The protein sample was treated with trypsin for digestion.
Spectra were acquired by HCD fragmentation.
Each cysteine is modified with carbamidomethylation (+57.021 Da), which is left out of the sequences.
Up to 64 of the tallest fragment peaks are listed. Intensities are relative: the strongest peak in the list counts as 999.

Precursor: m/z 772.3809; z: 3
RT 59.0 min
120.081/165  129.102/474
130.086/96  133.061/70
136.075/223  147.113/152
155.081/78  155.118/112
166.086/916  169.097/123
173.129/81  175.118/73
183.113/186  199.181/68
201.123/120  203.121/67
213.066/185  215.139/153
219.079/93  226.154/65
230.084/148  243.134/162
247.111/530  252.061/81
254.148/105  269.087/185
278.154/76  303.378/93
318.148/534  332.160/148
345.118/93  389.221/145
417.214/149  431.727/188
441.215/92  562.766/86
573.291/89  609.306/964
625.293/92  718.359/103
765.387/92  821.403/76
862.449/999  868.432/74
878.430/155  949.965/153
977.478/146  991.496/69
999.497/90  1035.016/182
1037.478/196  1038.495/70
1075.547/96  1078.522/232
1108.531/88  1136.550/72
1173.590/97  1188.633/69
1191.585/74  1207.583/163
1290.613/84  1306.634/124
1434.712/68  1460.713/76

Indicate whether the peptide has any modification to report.
Yes; oxidation on M2.

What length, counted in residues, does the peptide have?
21 residues in total.

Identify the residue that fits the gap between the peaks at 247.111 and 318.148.
The gap comes to 71.037. The residue that fits is alanine (A), residue mass 71.037.

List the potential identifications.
{"VM[Oxidation]AVYDSVKDITDPGVPAYMK": "confident"}

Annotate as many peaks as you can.
129.10 -> y1-18, 130.09 -> y1-17, 136.08 -> imm(Y), 147.11 -> y1, 155.08 -> int(PG), 169.10 -> int(PA), 183.11 -> b2-64, 215.14 -> int(IT), 219.08 -> int(M[Oxidation]A), 247.11 -> b2, 254.15 -> b3-64, 278.15 -> y2, 318.15 -> b3, 332.16 -> int(PAY), 389.22 -> a4, 417.21 -> b4, 431.73 -> y8^2, 441.22 -> y3, 562.77 -> b10^2, 609.31 -> y5, 765.39 -> y7, 862.45 -> y8, 868.43 -> y16^2, 949.97 -> y17^2, 977.48 -> y9, 991.50 -> b9-18, 999.50 -> y18^2, 1035.02 -> y19^2, 1078.52 -> y10, 1108.53 -> y20^2, 1173.59 -> y11-18, 1306.63 -> y12, 1434.71 -> y13

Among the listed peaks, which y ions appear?
y1, y2, y3, y5, y7, y8, y9, y10, y12, y13, y16, y17, y18, y19 and y20.